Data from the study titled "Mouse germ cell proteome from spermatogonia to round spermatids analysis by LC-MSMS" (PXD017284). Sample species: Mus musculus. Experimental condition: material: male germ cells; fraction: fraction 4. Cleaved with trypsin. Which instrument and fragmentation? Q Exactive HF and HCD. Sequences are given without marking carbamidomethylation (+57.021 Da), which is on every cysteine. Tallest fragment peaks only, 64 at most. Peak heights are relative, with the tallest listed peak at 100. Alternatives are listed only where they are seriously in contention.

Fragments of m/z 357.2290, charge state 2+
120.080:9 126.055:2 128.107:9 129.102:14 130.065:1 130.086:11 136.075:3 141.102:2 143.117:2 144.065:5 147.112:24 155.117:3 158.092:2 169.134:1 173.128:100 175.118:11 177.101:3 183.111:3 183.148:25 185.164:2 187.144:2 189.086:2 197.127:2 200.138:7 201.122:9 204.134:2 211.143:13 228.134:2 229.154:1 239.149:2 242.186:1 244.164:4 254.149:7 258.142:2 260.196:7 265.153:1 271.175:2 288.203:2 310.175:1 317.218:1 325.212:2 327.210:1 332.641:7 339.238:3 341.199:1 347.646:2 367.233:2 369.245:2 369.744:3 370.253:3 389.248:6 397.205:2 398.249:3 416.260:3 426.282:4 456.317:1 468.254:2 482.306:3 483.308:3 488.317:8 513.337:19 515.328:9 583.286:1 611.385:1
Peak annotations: 129.10 [y1-H2O], 130.09 [y1-NH3], 147.11 [y1], 169.13 [int(VP-CO)], 173.13 [a2], 183.11 [b2-H2O], 183.15 [int(PI-CO)], 197.13 [int(VP)], 201.12 [b2], 211.14 [int(PI)], 242.19 [y2-H2O], 254.15 [int(GVP)], 258.14 [b3], 260.20 [y2], 339.24 [y3-H2O], 367.23 [int(IGVP)], 456.32 [y4], 513.34 [y5]
Proposed sequence: SIGVPIK
Est. probability: 0.80
Observed mass: 712.443 Da